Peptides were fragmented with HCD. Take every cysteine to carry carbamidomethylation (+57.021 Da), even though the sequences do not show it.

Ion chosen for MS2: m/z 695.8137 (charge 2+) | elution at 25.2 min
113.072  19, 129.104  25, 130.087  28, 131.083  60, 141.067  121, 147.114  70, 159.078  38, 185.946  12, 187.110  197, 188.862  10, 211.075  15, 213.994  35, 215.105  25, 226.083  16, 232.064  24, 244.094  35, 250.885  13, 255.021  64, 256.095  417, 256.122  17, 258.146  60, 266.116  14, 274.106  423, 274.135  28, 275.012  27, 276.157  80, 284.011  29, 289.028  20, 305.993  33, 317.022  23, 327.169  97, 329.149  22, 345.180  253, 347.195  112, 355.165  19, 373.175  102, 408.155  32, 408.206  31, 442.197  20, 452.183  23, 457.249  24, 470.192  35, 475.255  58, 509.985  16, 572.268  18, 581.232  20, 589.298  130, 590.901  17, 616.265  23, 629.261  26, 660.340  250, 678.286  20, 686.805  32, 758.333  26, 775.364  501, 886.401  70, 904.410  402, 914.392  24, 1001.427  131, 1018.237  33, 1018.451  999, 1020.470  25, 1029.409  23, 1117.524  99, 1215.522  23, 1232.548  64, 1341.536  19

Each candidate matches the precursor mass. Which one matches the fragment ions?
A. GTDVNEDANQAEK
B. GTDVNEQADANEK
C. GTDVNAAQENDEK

GTDVNEDANQAEK, listed as A. Matched b and y ions per candidate: 15 for A, 12 for B and 10 for C.

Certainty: 0.99
Assignments: y1-H2O = 129.104, y1-NH3 = 130.087, a2 = 131.083, b2-H2O = 141.067, y1 = 147.114, b2 = 159.078, int DV-CO = 187.110, int DV = 215.105, int NE-H2O = 226.083, int NE = 244.094, b3-H2O = 256.095, y2-H2O = 258.146, b3 = 274.106, y2 = 276.157, int DVN = 329.149, a4 = 345.180, y3 = 347.195, b4-H2O = 355.165, b4 = 373.175, y4-H2O = 457.249, b5-NH3 = 470.192, y4 = 475.255, y5-NH3 = 572.268, y5 = 589.298, b6 = 616.265, y6 = 660.340, prec-H2O++ = 686.805, y7-NH3 = 758.333, y7 = 775.364, y8-H2O = 886.401, y8 = 904.410, y9-NH3 = 1001.427, y9 = 1018.451, y10 = 1117.524, y11-NH3 = 1215.522, y11 = 1232.548